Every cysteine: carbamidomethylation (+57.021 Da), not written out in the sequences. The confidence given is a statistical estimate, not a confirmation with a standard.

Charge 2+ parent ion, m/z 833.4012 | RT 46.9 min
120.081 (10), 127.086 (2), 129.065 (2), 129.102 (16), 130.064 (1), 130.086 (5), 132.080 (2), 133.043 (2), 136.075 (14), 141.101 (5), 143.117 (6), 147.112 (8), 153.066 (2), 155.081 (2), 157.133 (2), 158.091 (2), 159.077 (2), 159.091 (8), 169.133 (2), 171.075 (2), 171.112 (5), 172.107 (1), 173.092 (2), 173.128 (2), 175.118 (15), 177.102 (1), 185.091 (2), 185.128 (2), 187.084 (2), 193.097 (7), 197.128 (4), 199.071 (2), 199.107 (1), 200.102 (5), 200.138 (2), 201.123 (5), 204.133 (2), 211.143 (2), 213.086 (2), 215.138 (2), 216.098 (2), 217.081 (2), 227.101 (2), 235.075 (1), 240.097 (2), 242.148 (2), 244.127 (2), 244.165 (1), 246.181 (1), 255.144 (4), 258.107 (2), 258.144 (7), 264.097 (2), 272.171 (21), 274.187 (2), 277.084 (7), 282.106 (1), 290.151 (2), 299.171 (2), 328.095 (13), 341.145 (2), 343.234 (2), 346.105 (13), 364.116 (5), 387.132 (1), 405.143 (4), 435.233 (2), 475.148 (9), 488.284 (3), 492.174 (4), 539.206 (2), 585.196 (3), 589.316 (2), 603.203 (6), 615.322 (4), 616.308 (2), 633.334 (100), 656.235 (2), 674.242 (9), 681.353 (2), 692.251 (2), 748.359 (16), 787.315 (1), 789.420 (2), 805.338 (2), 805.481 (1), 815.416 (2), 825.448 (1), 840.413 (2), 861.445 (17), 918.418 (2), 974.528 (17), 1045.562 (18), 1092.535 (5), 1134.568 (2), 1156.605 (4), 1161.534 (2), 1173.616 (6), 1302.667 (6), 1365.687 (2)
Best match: ESM[Oxidation]EQALLDPTYPR - fairly confident
PTMs: oxidation on M3; Chemical formula: C71H112N18O26S; Mass error: +9.8 ppm; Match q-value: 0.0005; From protein: Uncharacterized protein (PTTT1_LOCUS50149, A0A8J9XCI6); Position in protein: 132-145; Taxon: Phaeodactylum tricornutum; Measured neutral mass: 1664.788 Da
Marked peaks: [(175.118, "y1"), (272.171, "y2"), (435.233, "y3"), (633.334, "y5"), (748.359, "y6"), (861.445, "y7"), (974.528, "y8"), (1045.562, "y9"), (1173.616, "y10"), (1302.667, "y11"), (217.081, "b2"), (364.116, "b3"), (692.251, "b6"), (805.338, "b7"), (918.418, "b8"), (158.091, "y1-NH3"), (255.144, "y2-NH3"), (615.322, "y5-H2O"), (616.308, "y5-NH3"), (1156.605, "y10-NH3"), (199.071, "b2-H2O"), (346.105, "b3-H2O"), (475.148, "b4-H2O"), (603.203, "b5-H2O"), (674.242, "b6-H2O"), (157.133, "AL-CO internal"), (171.112, "PT-CO internal"), (172.107, "QA-CO internal"), (185.091, "DP-CO internal"), (185.128, "AL internal"), (199.107, "PT internal"), (200.102, "QA internal"), (213.086, "DP internal"), (235.075, "SM[Oxidation] internal"), (240.097, "EQ-H2O internal"), (258.107, "EQ internal"), (277.084, "M[Oxidation]E internal"), (387.132, "M[Oxidation]EQ-H2O internal"), (405.143, "M[Oxidation]EQ internal"), (492.174, "SM[Oxidation]EQ internal"), (136.075, "imm Y")]

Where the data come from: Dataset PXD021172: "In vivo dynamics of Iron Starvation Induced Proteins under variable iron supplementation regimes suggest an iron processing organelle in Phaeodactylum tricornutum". Species sampled: Phaeodactylum tricornutum. Recorded for this sample: material: cells. Digested with trypsin. The mass spectrometer used for acquisition was Q Exactive Plus.